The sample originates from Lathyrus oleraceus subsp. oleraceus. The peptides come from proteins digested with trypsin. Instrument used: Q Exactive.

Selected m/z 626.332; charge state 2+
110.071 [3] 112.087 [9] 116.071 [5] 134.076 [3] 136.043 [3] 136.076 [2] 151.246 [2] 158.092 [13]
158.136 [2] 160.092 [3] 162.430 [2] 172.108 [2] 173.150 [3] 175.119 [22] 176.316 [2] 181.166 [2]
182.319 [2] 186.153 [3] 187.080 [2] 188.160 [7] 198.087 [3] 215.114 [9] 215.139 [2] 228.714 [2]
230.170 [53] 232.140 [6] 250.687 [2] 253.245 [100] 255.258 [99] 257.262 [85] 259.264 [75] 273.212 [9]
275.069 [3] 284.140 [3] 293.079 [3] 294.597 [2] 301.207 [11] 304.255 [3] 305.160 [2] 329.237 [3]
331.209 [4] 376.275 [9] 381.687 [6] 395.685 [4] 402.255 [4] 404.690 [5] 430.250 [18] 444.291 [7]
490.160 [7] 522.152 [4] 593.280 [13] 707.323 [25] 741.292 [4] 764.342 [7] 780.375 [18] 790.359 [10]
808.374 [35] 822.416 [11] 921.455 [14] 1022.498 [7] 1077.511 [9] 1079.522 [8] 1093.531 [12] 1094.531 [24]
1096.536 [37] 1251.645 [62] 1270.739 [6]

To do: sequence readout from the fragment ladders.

A neutral mass of 1250.649 Da follows from the precursor at m/z 626.332 with charge 2+.

In the y series, reading runs from the C-terminus and begins at water plus a proton (19.018):
y1 175.119: +156.101 = R
y2 232.140: +57.021 = G
y3 331.209: +99.069 = V
y4 444.291: +113.082 = L/I
y? 822.416: +378.125 = a gap, not read here
From the last y ion to the whole peptide (MH+): 429.24 = a mass that would fit A + E, or C + P, after taking off the terminal +229.16

b ions: N-terminus first, starting mass one proton (1.007):
b1 301.207: +300.200 = A with the terminal +229.16
b2 430.250: +129.043 = E
b3 593.280: +163.030 = M(+31.99)
b4 707.323: +114.043 = N
b5 808.374: +101.051 = T
b6 921.455: +113.081 = L/I
MH+ minus water minus the last b ion: 312.19 = a gap consistent with R + R

The peptide [+229.1629]-AEM[+31.9898]NTLVGR is the match, with a theoretical mass of 1250.649 Da. The mass differences alone cannot distinguish L from I.

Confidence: 0.90
Ion assignments:
- 112.087: immonium R-NH3
- 158.092: y1-NH3
- 175.119: y1
- 215.114: y2-NH3
- 230.170: cleaved tag
- 232.140: y2
- 273.212: a1
- 301.207: b1
- 331.209: y3
- 402.255: a2
- 430.250: b2
- 444.291: y4
- 593.280: b3
- 707.323: b4
- 780.375: a5
- 790.359: b5-H2O
- 808.374: b5
- 822.416: y7
- 921.455: b6